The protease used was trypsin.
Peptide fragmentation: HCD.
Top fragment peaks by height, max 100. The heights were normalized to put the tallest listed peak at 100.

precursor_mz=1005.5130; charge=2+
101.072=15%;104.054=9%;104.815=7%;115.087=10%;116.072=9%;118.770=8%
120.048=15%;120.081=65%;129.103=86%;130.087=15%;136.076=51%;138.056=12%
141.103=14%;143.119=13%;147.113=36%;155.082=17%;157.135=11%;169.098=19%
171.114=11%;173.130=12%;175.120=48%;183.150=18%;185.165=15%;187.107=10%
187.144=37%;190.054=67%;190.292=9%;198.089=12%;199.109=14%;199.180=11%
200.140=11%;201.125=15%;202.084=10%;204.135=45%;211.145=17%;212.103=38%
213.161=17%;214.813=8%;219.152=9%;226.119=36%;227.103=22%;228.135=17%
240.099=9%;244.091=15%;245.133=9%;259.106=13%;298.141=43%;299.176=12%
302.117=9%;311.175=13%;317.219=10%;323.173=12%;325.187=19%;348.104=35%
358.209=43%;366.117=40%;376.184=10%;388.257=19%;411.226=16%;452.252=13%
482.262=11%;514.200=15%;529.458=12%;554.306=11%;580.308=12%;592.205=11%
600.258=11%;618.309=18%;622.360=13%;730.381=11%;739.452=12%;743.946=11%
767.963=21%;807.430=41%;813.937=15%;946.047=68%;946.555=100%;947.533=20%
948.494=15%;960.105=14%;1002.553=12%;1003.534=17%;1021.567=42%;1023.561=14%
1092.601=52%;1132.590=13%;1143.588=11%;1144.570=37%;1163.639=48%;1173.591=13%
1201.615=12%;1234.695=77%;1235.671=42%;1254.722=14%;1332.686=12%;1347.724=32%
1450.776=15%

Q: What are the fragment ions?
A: 104.054 imm(M); 129.103 y(1)-H2O; 130.087 y(1)-NH3; 136.076 imm(Y); 147.113 y(1); 187.107 y(2)-NH3; 204.135 y(2); 298.141 int(PEA); 302.117 b(3)-CH4SO; 317.219 y(3); 348.104 b(3)-H2O; 366.117 b(3); 388.257 y(4); 411.226 int(PEAL); 482.262 int(PEALA); 592.205 b(5); 622.360 y(6); 807.430 y(8); 813.937 y(17)-H2O(2+); 1021.567 y(10); 1092.601 y(11); 1163.639 y(12); 1234.695 y(13)

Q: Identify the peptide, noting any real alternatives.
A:
1. MSM(ox)PEALAAATINAAYALGK (0.85)
2. M(ox)SMPEALAAATINAAYALGK (0.10)
The doubt is over which residue is modified.

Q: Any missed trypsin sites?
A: None present.

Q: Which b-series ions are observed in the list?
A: b3 and b5.

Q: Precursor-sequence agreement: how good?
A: The deviation from the calculated m/z of 1005.5054 is +7.6 ppm.